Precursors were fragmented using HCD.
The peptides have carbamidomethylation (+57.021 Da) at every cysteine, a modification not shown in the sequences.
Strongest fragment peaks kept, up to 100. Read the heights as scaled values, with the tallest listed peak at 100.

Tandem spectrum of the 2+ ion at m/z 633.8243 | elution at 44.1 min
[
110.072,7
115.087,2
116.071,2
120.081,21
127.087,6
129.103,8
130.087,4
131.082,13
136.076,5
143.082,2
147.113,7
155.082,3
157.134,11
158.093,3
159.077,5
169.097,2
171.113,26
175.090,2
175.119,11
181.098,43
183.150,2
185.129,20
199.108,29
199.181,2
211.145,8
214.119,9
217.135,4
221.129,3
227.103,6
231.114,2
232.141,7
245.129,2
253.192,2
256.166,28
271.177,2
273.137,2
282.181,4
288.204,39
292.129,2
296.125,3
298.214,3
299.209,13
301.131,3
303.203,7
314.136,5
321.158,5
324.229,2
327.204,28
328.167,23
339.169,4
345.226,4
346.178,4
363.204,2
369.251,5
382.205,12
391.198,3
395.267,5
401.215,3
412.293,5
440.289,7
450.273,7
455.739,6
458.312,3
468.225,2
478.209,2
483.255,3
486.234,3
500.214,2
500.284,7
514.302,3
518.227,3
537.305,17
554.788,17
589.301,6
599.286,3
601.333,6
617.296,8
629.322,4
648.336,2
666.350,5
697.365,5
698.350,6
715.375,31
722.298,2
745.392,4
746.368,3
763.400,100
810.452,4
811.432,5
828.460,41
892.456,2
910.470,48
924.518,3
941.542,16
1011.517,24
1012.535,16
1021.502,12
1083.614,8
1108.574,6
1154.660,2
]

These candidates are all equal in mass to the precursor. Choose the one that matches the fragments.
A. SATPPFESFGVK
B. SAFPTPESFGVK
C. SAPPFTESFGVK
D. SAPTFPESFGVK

Option D. Looking at matched b and y ions, we get 10 for A, 10 for B, 9 for C and 13 for D.

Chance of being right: 99%
Peak identities: y1 = 147.113 | y3 = 303.203 | y4 = 450.273 | y5 = 537.305 | y6 = 666.350 | y7 = 763.400 | y7 2+ = 382.205 | y8 = 910.470 | y8 2+ = 455.739 | y9 = 1011.517 | y10 = 1108.574 | y10 2+ = 554.788 | b2 = 159.077 | y1-H2O = 129.103 | y1-NH3 = 130.087 | y6-H2O = 648.336 | y7-H2O = 745.392 | y7-NH3 = 746.368 | y8-H2O = 892.456 | b4-H2O = 339.169 | b5-H2O = 486.234 | a2 = 131.082 | int(SFG) = 292.129 | int(PES-H2O) = 296.125 | int(PES) = 314.136 | int(PTF-H2O) = 328.167 | int(PTF) = 346.178 | int(SFGV) = 391.198 | int(PESFG) = 518.227 | int(PESFGV) = 617.296 | F immonium = 120.081